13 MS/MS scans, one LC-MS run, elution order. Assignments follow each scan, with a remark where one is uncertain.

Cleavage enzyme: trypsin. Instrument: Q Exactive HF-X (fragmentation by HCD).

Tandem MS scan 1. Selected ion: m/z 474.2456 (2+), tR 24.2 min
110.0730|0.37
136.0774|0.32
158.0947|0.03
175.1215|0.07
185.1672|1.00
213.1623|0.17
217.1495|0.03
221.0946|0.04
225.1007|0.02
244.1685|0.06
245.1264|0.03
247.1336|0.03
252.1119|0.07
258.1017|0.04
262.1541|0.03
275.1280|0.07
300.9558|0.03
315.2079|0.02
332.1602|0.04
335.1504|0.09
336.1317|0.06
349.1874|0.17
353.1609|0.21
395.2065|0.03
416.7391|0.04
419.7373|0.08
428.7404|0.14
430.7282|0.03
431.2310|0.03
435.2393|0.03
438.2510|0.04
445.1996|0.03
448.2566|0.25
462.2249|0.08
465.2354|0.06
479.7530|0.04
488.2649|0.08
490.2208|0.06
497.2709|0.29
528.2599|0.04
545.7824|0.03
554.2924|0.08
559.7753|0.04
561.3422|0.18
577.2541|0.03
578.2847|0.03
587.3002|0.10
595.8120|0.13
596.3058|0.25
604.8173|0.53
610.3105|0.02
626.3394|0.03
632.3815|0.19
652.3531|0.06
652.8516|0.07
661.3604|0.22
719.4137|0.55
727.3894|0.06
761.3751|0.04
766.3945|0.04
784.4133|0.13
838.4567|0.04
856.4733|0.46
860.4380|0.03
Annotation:
mz,ion
244.1685,y2+ +PK
315.2079,y3+ +A
761.3751,y7+
860.4380,y8+ +V
430.7282,y8++
445.1996,b4+
465.2354,p-H2O++
Candidates, best first: {"SVEETSAPK": "very weak, 35%"}
Another precursor seems to contribute: VITNHHSAIVSSR [z=3] - y1+ 175.1215, b2+ 213.1623, y2+ 262.1541, y3+ 349.1874, y4+ 448.2566, y5+ 561.3422, y6+ 632.3815, y7+ 719.4137, y8+ 856.4733

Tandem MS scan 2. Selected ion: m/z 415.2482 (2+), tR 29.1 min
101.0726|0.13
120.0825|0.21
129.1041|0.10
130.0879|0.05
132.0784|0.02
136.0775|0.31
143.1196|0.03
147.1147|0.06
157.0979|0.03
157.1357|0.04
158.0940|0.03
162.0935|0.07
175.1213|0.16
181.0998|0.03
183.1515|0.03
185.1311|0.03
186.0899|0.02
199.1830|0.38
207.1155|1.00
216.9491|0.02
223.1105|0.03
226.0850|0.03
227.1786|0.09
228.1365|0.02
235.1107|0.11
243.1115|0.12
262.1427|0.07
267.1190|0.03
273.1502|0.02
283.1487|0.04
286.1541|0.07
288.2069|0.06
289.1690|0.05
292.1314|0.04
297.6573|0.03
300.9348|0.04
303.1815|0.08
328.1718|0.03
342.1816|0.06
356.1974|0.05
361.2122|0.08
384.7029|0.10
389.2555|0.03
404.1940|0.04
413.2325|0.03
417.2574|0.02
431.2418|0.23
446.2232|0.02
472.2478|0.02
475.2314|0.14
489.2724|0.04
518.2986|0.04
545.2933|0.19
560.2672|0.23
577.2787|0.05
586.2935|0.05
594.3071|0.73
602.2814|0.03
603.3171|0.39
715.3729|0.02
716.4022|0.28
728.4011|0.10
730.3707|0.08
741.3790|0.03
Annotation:
mz,ion
147.1147,y1+ +K
262.1427,y2+ +D
361.2122,y3+ +V
489.2724,y4+ +Q
603.3171,y5+ +N
716.4022,y6+ +L
227.1786,b2+ +IL
129.1041,y1-H2O+
130.0879,y1-NH3+
472.2478,y4-NH3+
586.2935,y5-NH3+
199.1830,a2+
342.1816,int(NQV)
356.1974,int(LNQ)
101.0726,imm(Q)
Candidates, best first: {"ILNQVDK": "strong, 95%"}

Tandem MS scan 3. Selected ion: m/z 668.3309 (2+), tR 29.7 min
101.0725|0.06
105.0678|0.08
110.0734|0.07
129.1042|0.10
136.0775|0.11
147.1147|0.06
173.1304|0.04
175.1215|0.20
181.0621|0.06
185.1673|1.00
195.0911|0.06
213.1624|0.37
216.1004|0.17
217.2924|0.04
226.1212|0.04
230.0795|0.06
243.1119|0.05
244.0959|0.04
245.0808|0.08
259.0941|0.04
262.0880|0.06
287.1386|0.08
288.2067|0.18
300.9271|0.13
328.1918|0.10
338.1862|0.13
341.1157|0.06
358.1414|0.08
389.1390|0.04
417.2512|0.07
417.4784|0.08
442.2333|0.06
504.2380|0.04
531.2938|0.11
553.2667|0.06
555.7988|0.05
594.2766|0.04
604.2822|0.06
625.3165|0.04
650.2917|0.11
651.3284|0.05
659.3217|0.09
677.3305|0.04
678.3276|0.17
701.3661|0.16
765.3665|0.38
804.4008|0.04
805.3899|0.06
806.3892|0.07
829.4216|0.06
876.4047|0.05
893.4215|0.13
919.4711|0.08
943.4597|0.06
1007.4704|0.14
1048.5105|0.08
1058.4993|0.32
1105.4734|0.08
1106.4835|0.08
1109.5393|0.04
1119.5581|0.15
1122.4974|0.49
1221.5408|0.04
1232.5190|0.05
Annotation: nothing assigned
Candidates, best first: no peptide assigned

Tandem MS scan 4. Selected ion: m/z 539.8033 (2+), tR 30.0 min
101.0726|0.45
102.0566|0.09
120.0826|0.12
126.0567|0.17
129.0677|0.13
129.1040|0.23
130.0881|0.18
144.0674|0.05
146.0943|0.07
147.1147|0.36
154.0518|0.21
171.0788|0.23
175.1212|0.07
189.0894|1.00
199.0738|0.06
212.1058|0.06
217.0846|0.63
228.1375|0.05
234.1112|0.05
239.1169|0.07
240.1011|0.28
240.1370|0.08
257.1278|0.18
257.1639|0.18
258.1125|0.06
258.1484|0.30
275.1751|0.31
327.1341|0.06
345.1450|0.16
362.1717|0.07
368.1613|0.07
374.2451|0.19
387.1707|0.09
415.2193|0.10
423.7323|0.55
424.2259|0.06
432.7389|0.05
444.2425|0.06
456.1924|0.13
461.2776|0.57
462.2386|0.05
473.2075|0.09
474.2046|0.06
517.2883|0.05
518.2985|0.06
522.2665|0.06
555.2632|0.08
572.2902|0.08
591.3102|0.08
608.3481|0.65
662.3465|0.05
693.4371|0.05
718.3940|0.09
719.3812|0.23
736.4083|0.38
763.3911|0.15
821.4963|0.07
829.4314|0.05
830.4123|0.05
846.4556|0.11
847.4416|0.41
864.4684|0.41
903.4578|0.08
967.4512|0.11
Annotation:
mz,ion
147.1147,y1+ +K
693.4371,y6+
821.4963,y8+ +GA
129.0677,b2+ +AG
258.1125,b3+ +E
129.1040,y1-H2O+
130.0881,y1-NH3+
240.1011,b3-H2O+
368.1613,b5-H2O+
101.0726,a2+
102.0566,imm(E)
120.0826,imm(F)
Candidates, best first: {"AGEGATAVFKK": "weak, 50%"}

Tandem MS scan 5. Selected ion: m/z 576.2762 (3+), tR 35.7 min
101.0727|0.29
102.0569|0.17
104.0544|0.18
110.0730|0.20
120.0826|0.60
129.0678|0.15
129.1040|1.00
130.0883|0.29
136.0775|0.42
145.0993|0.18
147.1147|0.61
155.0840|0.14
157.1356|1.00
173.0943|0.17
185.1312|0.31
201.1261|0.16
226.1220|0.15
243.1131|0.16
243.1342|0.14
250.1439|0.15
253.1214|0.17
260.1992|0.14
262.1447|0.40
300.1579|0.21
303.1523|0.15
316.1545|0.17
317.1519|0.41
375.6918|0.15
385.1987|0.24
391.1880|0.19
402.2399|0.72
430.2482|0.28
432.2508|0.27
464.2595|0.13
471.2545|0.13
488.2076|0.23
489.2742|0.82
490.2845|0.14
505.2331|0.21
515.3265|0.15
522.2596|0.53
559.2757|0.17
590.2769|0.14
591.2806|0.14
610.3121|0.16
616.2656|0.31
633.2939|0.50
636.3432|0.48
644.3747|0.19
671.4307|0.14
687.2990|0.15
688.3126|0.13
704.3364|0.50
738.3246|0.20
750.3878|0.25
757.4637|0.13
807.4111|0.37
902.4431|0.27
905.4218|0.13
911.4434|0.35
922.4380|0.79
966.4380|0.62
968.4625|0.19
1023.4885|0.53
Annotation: nothing assigned
Candidates, best first: no confident match

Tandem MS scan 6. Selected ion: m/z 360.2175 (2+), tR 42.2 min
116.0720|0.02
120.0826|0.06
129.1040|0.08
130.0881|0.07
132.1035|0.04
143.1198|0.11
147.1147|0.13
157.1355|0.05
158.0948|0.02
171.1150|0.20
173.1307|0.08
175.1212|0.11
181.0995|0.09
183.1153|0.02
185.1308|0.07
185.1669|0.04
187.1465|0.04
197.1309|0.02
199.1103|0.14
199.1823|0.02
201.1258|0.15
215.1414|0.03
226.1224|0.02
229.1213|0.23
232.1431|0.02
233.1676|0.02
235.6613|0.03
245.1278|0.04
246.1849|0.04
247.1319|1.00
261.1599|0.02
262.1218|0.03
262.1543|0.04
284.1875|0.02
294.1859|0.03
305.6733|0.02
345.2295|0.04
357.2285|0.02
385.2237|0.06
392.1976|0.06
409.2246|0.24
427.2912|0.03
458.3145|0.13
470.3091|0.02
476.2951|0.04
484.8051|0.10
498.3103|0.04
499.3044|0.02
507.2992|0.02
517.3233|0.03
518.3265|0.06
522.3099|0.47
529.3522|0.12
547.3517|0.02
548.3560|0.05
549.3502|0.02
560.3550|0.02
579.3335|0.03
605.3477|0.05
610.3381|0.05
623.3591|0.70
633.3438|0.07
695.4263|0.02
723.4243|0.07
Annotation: nothing assigned
Candidates, best first: unknown

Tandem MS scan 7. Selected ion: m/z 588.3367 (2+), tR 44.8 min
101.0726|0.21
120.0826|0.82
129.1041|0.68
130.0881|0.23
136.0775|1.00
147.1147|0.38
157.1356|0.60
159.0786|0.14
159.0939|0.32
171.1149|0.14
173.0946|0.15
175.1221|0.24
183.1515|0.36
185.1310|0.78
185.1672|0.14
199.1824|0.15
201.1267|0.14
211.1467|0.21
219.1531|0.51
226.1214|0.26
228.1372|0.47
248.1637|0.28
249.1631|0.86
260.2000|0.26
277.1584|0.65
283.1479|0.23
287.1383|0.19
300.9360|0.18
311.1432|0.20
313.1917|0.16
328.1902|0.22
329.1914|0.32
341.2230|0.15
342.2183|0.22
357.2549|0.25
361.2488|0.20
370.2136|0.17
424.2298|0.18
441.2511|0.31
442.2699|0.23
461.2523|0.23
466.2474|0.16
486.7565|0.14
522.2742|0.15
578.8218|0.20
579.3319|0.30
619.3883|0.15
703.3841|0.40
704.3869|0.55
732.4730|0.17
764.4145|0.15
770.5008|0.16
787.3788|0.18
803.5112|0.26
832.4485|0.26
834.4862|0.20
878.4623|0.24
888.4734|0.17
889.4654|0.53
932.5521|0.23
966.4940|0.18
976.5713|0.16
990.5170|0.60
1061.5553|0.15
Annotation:
mz,ion
175.1221,y1+ +R
466.2474,y4+ +YAG
579.3319,y5+ +L
764.4145,y7+ +NA
878.4623,y8+ +N
185.1310,b2+ +IA
157.1356,a2+
136.0775,imm(Y)
Candidates, best first: {"IALNNALYAGR": "strong, 90%"}

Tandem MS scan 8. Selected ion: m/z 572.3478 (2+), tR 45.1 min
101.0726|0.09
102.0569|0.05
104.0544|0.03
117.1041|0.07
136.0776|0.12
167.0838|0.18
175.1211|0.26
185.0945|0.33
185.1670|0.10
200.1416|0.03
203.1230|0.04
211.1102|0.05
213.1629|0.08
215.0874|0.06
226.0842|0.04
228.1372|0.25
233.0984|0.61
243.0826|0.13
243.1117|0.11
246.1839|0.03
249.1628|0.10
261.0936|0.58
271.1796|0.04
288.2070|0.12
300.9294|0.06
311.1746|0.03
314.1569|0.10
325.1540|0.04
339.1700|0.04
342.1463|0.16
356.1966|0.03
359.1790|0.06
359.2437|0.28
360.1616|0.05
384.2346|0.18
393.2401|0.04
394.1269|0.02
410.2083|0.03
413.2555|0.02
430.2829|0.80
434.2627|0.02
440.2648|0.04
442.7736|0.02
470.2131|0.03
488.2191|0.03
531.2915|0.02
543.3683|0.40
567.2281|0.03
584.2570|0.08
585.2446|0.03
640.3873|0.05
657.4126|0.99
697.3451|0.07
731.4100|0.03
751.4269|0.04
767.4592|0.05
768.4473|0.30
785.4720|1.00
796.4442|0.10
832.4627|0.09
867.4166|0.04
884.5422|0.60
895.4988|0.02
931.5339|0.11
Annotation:
mz,ion
175.1211,y1+ +R
531.2915,y5+
731.4100,y7+ +SL
832.4627,y8+ +T
931.5339,y9+ +V
213.1629,b2+ +VI
185.1670,a2+
102.0569,imm(E)
Candidates, best first: {"VIVTSLAGVER": "weak, 50%"}

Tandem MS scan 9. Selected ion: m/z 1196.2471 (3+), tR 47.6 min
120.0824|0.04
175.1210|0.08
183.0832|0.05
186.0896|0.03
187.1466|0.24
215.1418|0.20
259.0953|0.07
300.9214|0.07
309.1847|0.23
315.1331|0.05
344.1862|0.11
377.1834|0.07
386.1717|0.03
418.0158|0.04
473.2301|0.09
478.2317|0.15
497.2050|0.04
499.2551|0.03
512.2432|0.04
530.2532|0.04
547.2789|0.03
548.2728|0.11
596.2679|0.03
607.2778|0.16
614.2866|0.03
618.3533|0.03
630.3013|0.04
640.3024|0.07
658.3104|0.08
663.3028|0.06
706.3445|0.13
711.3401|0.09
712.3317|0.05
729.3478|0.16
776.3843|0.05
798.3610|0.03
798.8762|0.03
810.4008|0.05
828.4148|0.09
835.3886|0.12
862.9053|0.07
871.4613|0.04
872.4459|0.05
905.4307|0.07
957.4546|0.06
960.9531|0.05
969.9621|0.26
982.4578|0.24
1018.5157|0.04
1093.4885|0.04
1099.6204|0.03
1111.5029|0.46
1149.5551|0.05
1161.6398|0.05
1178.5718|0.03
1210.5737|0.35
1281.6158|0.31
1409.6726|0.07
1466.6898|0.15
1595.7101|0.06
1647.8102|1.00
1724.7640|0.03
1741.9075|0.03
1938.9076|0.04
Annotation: nothing assigned
Candidates, best first: unidentified

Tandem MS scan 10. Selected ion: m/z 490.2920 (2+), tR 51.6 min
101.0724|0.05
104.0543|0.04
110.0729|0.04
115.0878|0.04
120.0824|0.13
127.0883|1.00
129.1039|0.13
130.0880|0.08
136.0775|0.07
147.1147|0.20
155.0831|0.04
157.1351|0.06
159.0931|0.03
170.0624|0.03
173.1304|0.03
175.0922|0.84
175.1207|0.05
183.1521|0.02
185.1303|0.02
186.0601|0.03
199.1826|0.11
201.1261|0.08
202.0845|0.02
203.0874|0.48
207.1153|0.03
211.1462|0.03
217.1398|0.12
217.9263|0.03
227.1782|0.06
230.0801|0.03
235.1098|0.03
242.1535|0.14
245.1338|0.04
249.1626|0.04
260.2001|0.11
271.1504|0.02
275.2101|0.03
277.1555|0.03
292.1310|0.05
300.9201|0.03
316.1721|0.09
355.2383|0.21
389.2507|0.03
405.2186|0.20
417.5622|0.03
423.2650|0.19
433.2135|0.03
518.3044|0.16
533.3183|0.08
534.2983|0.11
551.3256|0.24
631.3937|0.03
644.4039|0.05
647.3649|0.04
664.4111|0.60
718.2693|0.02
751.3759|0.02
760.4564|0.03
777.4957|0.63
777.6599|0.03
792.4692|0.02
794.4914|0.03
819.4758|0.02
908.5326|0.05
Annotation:
mz,ion
147.1147,y1+ +K
260.2001,y2+ +L
664.4111,y5+ +FEK
777.4957,y6+ +I
389.2507,y6++
908.5326,y7+ +M
203.0874,b2+ +AM
316.1721,b3+ +I
129.1039,y1-H2O+
130.0880,y1-NH3+
175.0922,a2+
217.1398,int(MI-CO)
245.1338,int(MI)
405.2186,int(FEK)
518.3044,int(IFEK)
104.0543,imm(M)
120.0824,imm(F)
Candidates, best first: {"AMIFEKLK": "moderate, 70%"}

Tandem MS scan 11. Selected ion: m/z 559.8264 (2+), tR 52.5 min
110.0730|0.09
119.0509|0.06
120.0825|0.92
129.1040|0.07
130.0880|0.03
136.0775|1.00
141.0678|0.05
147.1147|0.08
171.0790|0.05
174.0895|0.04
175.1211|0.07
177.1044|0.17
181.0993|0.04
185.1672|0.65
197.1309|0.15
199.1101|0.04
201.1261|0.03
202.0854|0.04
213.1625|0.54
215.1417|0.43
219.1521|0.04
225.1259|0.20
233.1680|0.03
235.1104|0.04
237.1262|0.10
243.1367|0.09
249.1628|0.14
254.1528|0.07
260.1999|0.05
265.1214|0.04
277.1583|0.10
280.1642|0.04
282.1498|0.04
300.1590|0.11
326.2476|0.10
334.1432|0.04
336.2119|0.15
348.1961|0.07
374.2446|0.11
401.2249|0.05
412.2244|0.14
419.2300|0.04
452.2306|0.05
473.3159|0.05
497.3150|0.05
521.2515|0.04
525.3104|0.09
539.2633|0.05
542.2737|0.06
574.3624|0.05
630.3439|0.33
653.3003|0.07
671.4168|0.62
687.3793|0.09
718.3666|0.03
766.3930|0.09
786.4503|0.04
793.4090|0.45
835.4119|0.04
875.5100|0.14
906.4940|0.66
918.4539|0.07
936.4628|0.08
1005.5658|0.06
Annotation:
mz,ion
147.1147,y1+ +K
260.1999,y2+ +I
374.2446,y3+ +N
473.3159,y4+ +V
574.3624,y5+ +T
671.4168,y6+ +P
336.2119,y6++
875.5100,y8+ +GF
243.1367,b2+ +EL
300.1590,b3+ +G
129.1040,y1-H2O+
130.0880,y1-NH3+
225.1259,b2-H2O+
282.1498,b3-H2O+
215.1417,a2+
412.2244,int(PTVN)
525.3104,int(PTVNI)
120.0825,imm(F)
Candidates, best first: {"ELGFPTVNIK as its M+1 isotope": "strong, 90%"}

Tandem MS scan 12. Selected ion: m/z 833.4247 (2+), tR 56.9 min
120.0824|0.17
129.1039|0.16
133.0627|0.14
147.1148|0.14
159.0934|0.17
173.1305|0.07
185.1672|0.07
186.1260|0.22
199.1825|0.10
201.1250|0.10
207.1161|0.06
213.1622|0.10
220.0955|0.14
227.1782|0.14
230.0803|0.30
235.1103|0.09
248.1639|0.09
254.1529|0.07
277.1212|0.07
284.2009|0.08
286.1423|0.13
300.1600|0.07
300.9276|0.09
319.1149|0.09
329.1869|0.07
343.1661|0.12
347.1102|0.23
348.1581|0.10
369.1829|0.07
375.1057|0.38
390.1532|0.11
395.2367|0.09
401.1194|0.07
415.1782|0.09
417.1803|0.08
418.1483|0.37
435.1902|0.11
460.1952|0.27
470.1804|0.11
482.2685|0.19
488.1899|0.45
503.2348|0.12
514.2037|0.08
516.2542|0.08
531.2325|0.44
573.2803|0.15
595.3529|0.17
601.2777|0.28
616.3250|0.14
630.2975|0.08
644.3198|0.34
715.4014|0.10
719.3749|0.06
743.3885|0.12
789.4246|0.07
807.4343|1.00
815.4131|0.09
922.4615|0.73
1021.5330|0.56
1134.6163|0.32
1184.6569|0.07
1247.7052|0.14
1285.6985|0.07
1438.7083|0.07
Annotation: nothing assigned
Candidates, best first: no reliable match

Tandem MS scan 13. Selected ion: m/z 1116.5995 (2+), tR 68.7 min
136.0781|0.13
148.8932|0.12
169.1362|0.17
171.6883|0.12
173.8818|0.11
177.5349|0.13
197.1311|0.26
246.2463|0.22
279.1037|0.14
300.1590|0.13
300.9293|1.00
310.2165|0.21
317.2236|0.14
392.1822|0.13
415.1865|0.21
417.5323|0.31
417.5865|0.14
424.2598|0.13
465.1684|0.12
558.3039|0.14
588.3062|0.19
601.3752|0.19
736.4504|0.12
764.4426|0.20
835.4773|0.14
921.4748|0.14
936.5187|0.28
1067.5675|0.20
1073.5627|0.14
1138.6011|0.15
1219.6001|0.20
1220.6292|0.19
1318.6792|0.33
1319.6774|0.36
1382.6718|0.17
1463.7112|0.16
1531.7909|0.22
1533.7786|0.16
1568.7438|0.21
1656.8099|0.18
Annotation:
mz,ion
1219.6001,y10+
1318.6792,y11+ +V
1531.7909,y13+ +NV
279.1037,b2+ +YD
392.1822,b3+ +L
588.3062,b5+ +PV
136.0781,imm(Y)
1319.6774,y11+ isotope
Candidates, best first: {"YDLPVINVVFTNTEYGFIK": "strong, 85%"}